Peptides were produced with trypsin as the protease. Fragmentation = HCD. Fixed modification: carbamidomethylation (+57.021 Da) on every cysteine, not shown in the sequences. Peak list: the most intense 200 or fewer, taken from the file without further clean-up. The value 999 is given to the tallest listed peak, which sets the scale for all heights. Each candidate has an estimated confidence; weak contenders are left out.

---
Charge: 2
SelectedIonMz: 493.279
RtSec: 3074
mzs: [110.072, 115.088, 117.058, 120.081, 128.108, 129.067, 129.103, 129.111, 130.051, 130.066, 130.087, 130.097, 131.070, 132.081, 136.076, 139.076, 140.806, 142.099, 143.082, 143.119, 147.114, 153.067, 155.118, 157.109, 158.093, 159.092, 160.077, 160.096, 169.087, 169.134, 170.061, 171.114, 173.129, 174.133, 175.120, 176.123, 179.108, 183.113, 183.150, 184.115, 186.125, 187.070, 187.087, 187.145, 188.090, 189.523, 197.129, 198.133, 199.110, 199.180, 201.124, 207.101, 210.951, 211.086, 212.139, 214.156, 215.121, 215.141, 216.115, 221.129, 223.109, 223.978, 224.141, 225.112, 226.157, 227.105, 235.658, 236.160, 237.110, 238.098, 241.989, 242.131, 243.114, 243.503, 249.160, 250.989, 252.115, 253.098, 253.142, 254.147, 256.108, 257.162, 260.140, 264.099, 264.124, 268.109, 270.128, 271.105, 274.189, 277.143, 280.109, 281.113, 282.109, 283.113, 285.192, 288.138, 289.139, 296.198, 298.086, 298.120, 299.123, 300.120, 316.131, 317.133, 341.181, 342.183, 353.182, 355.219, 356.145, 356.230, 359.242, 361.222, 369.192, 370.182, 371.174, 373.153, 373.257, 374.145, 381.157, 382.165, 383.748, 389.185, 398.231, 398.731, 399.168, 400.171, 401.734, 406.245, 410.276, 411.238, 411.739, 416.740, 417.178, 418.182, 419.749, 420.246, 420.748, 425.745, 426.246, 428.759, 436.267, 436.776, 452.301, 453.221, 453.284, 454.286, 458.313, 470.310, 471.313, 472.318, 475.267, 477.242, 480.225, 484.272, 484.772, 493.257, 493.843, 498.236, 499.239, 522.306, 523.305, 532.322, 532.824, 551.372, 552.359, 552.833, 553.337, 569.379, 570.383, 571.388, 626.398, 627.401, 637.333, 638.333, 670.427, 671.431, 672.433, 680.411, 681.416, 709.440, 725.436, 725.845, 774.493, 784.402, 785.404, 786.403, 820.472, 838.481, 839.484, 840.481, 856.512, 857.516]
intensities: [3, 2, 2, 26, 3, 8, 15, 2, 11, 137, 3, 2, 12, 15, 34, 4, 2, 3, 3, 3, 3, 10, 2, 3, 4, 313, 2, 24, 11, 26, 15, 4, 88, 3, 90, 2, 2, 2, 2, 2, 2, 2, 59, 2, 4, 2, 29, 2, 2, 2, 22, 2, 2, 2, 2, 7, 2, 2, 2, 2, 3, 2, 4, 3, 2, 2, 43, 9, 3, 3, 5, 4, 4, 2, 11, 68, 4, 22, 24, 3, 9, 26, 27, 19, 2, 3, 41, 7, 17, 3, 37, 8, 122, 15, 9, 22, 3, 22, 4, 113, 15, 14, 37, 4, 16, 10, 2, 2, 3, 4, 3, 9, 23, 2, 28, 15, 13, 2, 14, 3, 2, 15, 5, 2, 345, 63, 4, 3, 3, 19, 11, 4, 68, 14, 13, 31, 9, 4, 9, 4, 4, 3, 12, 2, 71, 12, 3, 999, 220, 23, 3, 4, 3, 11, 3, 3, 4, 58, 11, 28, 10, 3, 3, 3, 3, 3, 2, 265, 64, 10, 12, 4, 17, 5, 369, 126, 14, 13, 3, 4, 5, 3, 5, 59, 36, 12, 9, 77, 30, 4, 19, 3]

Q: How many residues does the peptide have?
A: The peptide is 8 residues long.

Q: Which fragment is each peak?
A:
| m/z | ion |
|---|---|
| 175.120 | y1 |
| 274.189 | y2 |
| 373.257 | y3 |
| 470.310 | y4 |
| 235.658 | y4++ |
| 569.379 | y5 |
| 285.192 | y5++ |
| 670.427 | y6 |
| 856.512 | y7 |
| 428.759 | y7++ |
| 130.051 | b1 |
| 316.131 | b2 |
| 417.178 | b3 |
| 157.109 | y1-H2O |
| 158.093 | y1-NH3 |
| 257.162 | y2-NH3 |
| 356.230 | y3-NH3 |
| 452.301 | y4-H2O |
| 453.284 | y4-NH3 |
| 419.749 | y7-H2O++ |
| 420.246 | y7-NH3++ |
| 298.120 | b2-H2O |
| 399.168 | b3-H2O |
| 498.236 | b4-H2O |
| 288.138 | a2 |
| 389.185 | a3 |
| 484.272 | p-H2O++ |
| 169.134 | VP-CO internal |
| 173.129 | TV-CO internal |
| 183.113 | TV-H2O internal |
| 197.129 | VP internal |
| 201.124 | TV internal |
| 296.198 | VPV internal |
| 159.092 | W immonium |
| 160.096 | W immonium M+1 |
| 174.133 | TV-CO internal M+1 |
| 176.123 | y1 M+1 |
| 198.133 | VP internal M+1 |
| 236.160 | y4++ M+1 |
| 289.139 | a2 M+1 |
| 299.123 | b2-H2O M+1 |
| 317.133 | b2 M+1 |
| 400.171 | b3-H2O M+1 |
| 418.182 | b3 M+1 |
| 420.748 | y7-NH3++ M+1 |
| 454.286 | y4-NH3 M+1 |
| 471.313 | y4 M+1 |
| 472.318 | y4 M+2 |
| 484.772 | p-H2O++ M+1 |
| 499.239 | b4-H2O M+1 |
| 570.383 | y5 M+1 |
| 571.388 | y5 M+2 |
| 671.431 | y6 M+1 |
| 672.433 | y6 M+2 |
| 857.516 | y7 M+1 |

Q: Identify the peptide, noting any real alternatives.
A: [Acetyl]-SWTVPVVR [very strong, 99%]

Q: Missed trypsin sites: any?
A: None.

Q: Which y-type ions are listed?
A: y1, y2, y3, y4, y5, y6 and y7.